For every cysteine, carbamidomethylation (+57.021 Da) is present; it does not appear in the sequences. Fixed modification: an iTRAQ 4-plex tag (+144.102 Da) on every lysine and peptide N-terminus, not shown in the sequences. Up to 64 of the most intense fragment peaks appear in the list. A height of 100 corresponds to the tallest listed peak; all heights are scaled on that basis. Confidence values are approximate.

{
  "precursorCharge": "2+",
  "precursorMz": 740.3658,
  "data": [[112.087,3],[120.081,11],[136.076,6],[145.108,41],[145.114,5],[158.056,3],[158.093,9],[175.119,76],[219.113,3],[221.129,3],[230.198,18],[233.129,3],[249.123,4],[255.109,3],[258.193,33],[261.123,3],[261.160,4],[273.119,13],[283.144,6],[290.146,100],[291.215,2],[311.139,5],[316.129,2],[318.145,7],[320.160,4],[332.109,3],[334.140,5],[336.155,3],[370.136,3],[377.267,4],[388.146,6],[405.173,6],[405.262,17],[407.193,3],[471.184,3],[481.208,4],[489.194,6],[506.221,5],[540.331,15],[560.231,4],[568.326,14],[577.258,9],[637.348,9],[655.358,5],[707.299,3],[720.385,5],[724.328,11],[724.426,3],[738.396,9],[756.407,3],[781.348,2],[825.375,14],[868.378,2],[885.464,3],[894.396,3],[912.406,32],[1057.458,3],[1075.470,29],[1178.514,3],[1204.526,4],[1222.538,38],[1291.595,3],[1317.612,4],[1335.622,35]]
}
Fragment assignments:
y1 +R: 175.119
y2 +D: 290.146
y3 +D: 405.173
y4 +T: 506.221
y5 +A: 577.258
y6 +F: 724.328
y7 +T: 825.375
y8 +S: 912.406
y9 +Y: 1075.470
y10 +F: 1222.538
b1 +L: 258.193
b2 +F: 405.262
b3 +Y: 568.326
b4 +S: 655.358
b5 +T: 756.407
y1-NH3: 158.093
y2-NH3: 273.119
y3-NH3: 388.146
y4-NH3: 489.194
y5-NH3: 560.231
y6-NH3: 707.299
y8-H2O: 894.396
y9-H2O: 1057.458
y10-H2O: 1204.526
b4-H2O: 637.348
b5-H2O: 738.396
b6-H2O: 885.464
a1: 230.198
a2: 377.267
a3: 540.331
int(FA): 219.113
int(TF-CO): 221.129
int(TF): 249.123
int(FY-CO): 283.144
int(FY): 311.139
int(STF-H2O): 318.145
int(TFA): 320.160
int(TDD): 332.109
int(STF): 336.155
int(STFA): 407.193
imm(R-NH3): 112.087
imm(F): 120.081
imm(Y): 136.076
cleaved tag: 145.108
First choice: LFYSTFATDDR
Conf.: confident, 99%
Formula: C65[13C]3H98N15[15N]O21; Mass error: +0.5 ppm; Source protein: Enoyl-CoA hydratase, mitochondrial (Echs1, Q8BH95); Position in protein: 262-272

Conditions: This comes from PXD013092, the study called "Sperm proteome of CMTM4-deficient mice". The sample derives from Mus musculus. Conditions of this sample: material: sperm; itraq mix: Cmtm4 knockout and wild type. Proteolytic enzyme: trypsin. Acquisition was done on Q Exactive.